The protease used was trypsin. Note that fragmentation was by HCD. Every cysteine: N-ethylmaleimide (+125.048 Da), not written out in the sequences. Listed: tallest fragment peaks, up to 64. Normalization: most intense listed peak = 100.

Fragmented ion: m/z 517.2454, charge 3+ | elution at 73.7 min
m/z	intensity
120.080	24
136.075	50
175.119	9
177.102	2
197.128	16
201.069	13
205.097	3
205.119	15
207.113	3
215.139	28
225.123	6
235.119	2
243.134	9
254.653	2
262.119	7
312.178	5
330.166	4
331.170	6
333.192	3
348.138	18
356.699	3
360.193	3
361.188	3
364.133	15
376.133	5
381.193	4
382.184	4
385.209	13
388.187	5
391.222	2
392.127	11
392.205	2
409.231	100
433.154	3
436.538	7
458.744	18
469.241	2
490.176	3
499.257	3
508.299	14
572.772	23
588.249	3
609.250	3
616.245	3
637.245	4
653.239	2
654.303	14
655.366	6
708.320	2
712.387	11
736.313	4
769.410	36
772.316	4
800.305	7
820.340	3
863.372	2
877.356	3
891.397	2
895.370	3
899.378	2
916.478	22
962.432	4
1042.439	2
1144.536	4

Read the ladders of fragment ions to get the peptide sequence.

For precursor m/z 517.2454 and charge 3+: neutral mass 1548.714 Da.

y ions, from the C-terminus, starting at water plus a proton (19.018):
y1 175.119: +156.101 = R
y2 312.178: +137.059 = H
y3 409.231: +97.053 = P
y4 508.299: +99.068 = V
y5 655.366: +147.067 = F
y6 712.387: +57.021 = G
y7 769.410: +57.023 = G
y8 916.478: +147.068 = F
y9 1144.536: +228.058 = C(+125.05)
Step from the last y ion to MH+: 405.19 = an unassigned stretch

The b series is read from the N-terminus and starts from a proton (1.007):
b2 243.134: +242.127 = perhaps E + L/I, or K + N (order unknown)
b 895.370: +652.236 = an unassigned stretch
b 1042.439: +147.069 = F

Across the two ladders, b 243.134 to the complement of y 1144.536: 163.06 = Y

Combined: <242.127>YCFGGFVPHR. These steps give only the mass of each gap.

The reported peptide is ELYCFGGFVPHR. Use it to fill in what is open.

242.127: EL, 242.127 by calculation
The whole peptide comes to 1548.718 Da, against 1548.714 measured.

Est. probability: 99%
Fragment ions:
175.119,y1 +R
312.178,y2 +H
409.231,y3 +P
205.119,y3^2
508.299,y4 +V
254.653,y4^2
655.366,y5 +F
712.387,y6 +G
356.699,y6^2
769.410,y7 +G
385.209,y7^2
916.478,y8 +F
458.744,y8^2
1144.536,y9 +C
572.772,y9^2
382.184,y9^3
654.303,y10^2 +Y
436.538,y10^3
243.134,b2 +EL
895.370,b7
1042.439,b8 +F
391.222,y3-H2O
392.205,y3-NH3
225.123,b2-H2O
388.187,b3-H2O
616.245,b4-H2O
820.340,b6-H2O
877.356,b7-H2O
215.139,a2
177.102,internal FG-CO
197.128,internal VP
205.097,internal FG
235.119,internal PH
262.119,internal FGG
348.138,internal CF-CO
361.188,internal GGFV
364.133,internal YC-CO
376.133,internal CF
392.127,internal YC
433.154,internal CFG
490.176,internal CFGG
120.080,imm(F)
136.075,imm(Y)